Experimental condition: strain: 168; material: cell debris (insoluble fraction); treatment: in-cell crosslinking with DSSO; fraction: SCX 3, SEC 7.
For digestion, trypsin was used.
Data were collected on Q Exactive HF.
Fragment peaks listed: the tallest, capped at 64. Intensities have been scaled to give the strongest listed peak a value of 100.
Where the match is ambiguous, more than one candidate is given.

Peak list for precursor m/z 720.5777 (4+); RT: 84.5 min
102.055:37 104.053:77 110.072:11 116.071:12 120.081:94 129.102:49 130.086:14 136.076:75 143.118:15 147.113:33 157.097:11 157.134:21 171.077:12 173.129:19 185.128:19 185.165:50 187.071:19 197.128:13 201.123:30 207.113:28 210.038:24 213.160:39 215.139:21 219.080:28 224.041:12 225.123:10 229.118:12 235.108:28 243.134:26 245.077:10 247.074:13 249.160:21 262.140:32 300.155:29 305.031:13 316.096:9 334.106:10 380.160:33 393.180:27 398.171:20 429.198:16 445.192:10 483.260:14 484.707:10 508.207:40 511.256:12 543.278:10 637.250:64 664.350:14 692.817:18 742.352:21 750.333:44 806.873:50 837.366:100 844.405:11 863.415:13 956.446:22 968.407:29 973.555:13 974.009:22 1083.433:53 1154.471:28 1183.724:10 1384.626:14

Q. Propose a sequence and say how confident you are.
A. FSYIEETAKEEGVELADMSLEDMDK, 99%

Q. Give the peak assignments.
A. y(1) at 147.113; y(2) at 262.140; y(3) at 393.180; y(4) at 508.207; y(5) at 637.250; y(6) at 750.333; y(7) at 837.366; y(8) at 968.407; y(8)^2 at 484.707; y(9) at 1083.433; y(10) at 1154.471; b(2) at 235.108; b(3) at 398.171; b(4) at 511.256; b(12) at 1384.626; b(12)^2 at 692.817; b(13)^2 at 742.352; b(14)^2 at 806.873; b(15)^2 at 863.415; b(17)^2 at 956.446; y(1)-18 at 129.102; y(1)-17 at 130.086; b(3)-18 at 380.160; a(2) at 207.113; a(4) at 483.260; internal GV at 157.097; internal LA-28 at 157.134; internal SL-28 at 173.129; internal LA at 185.128; internal EG at 187.071; internal SL at 201.123; internal IE-28 at 215.139; internal MS at 219.080; internal IE-18 at 225.123; internal VE at 229.118; internal IE at 243.134; internal ED at 245.077; internal DM at 247.074; internal LAD at 300.155; internal DMS-18 at 316.096; internal DMS at 334.106; internal ELAD at 429.198; internal SLED at 445.192; Imm-E at 102.055; Imm-M at 104.053; Imm-F at 120.081; Imm-Y at 136.076

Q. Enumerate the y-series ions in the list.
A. y1, y2, y3, y4, y5, y6, y7, y8, y9 and y10.

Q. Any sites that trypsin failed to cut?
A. Total missed: 1 (after K9).

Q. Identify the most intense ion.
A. The peak at m/z 837.366 comes from y(7), that is, the last 7 residues (SLEDMDK), charge 1+.